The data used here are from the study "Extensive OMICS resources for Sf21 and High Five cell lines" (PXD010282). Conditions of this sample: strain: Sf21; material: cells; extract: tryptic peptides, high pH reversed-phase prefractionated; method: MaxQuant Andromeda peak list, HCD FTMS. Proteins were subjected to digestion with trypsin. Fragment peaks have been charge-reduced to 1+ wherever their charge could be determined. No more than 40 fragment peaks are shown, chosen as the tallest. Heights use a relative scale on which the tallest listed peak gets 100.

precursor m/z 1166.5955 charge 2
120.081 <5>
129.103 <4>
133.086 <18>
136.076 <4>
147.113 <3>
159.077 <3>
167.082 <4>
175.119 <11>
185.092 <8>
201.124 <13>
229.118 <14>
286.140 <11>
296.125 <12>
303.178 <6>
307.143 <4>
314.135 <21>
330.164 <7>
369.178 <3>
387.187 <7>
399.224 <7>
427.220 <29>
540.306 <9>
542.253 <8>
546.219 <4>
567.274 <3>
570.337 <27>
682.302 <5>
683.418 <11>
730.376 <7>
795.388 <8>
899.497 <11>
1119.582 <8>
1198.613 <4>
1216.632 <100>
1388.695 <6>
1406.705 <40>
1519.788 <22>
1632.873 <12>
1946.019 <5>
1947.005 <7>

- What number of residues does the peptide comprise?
  Number of residues: 21.

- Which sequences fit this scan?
  #1 DLGTPSELIW[Trp->Kynurenin]PGYSELPAVQR, probability 90%

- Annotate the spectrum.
  Imm-Y at 136.076, internal GT at 159.077, internal PS-H2O at 167.082, y(1) at 175.119, internal PS at 185.092, a(2) at 201.124, b(2) at 229.118, b(3) at 286.140, internal PSE-H2O at 296.125, y(2) at 303.178, internal PSE at 314.135, internal SEL at 330.164, b(4)-H2O at 369.178, b(4) at 387.187, internal PSEL at 427.220, internal PSELI at 540.306, y(5) at 570.337, b(7)-H2O at 682.302, y(6) at 683.418, internal PSELIW[Trp->Kynurenin] at 730.376, b(8)-H2O at 795.388, y(8) at 899.497, y(10) at 1119.582, y(11)-H2O at 1198.613, y(11) at 1216.632, y(12)-H2O at 1388.695, y(12) at 1406.705, y(13) at 1519.788, y(14) at 1632.873, y(17) at 1946.019